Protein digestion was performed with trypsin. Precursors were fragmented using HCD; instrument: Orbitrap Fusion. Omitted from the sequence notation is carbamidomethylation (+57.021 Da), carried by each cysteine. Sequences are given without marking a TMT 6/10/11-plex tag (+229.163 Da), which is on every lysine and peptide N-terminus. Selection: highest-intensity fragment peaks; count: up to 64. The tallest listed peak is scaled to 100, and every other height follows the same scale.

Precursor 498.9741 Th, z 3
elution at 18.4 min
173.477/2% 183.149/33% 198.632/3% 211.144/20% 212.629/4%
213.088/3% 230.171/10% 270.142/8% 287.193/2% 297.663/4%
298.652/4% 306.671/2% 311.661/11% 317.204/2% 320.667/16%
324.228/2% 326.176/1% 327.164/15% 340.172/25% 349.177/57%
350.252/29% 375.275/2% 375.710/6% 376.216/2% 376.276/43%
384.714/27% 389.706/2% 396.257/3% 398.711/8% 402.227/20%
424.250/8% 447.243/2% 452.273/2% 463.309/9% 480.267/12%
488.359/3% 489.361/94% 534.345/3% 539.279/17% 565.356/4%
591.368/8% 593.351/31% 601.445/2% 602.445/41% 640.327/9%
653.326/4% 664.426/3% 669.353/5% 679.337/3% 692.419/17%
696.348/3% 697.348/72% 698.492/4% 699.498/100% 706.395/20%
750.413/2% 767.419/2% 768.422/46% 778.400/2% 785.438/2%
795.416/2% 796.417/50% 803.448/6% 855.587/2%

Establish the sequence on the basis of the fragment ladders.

Since the precursor at m/z 498.9741 has charge 3+, its neutral mass is 1493.900 Da.

The y ladder begins at 19.018 (water plus a proton) and is read from the C-terminus:
y1 376.276: +357.258 = K(+229.16)
y2 489.361: +113.085 = L/I
y3 602.445: +113.084 = L/I
y4 699.498: +97.053 = P
y 855.587: +156.089 = a gap (could be R, or G + V, in either order)
The whole peptide (MH+) lies 639.32 above the last y ion, matching a gap, left open

b fragments, read from the N-terminus, starting with one proton (1.007):
b1 287.193: +286.186 = G with the terminal +229.16
b2 424.250: +137.057 = H
b3 539.279: +115.029 = D
b4 640.327: +101.048 = T
b5 697.348: +57.021 = G
b6 796.417: +99.069 = V

Match = GHDTGVPLLK, mass (calc.) = 1493.897 Da. The steps do not tell L from I, so the letters chosen there are not shown by the ladders.

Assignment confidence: 0.99
Peak annotations: 376.276: y1; 489.361: y2; 602.445: y3; 699.498: y4; 350.252: y4^2; 855.587: y6; 287.193: b1; 424.250: b2; 212.629: b2^2; 539.279: b3; 270.142: b3^2; 640.327: b4; 320.667: b4^2; 697.348: b5; 349.177: b5^2; 796.417: b6; 398.711: b6^2; 447.243: b7^2; 311.661: b4-H2O^2; 679.337: b5-H2O; 340.172: b5-H2O^2; 778.400: b6-H2O; 389.706: b6-H2O^2; 396.257: a2; 669.353: a5; 768.422: a6; 183.149: internal PL-CO; 211.144: internal PL; 324.228: internal PLL; 230.171: cleaved tag